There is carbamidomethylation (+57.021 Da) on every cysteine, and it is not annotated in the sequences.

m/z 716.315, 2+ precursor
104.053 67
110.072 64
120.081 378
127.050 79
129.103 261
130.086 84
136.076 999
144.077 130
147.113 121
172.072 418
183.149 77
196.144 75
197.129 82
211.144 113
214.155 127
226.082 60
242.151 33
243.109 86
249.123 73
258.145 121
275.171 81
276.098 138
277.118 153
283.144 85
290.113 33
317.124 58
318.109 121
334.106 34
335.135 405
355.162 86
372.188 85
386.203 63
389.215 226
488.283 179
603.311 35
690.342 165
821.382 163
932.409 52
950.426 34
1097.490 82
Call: NGYFEMSDVNQK (99%)
PTMs: none
Molecular formula: C61H90N16O22S
Monoisotopic mass: 1430.6136 Da
Share of listed intensity explained: 81%
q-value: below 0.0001
Protein match: Alpha-1,3-mannosyl-glycoprotein 4-beta-N-acetylglucosaminyltransferase C (Mgat4c, Q9D306)
Species: Mus musculus
Neutral mass: 1430.615 Da
Stretches of unproven order: N1-G2
Marked peaks:
Imm-Y	136.076
b2	172.072
b3	335.135
Imm-F	120.081
y1-18	129.103
y3	389.215
y4	488.283
y6	690.342
y7	821.382
internal FE	277.118
a2	144.077
b3-17	318.109
y1	147.113
y2-17	258.145
internal NQ	243.109
y3-17	372.188
y1-17	130.086
y9	1097.490
y2	275.171
internal FE-28	249.123
Imm-M	104.053
b3-18	317.124
y8-18	932.409
y5	603.311
internal MSD	334.106
y8	950.426

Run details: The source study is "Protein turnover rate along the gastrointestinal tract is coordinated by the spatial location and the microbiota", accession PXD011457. Sample source (organism): Mus musculus. Sample details: fraction: SAX fraction pH 11. Digestion: trypsin. Fragmentation mode: HCD.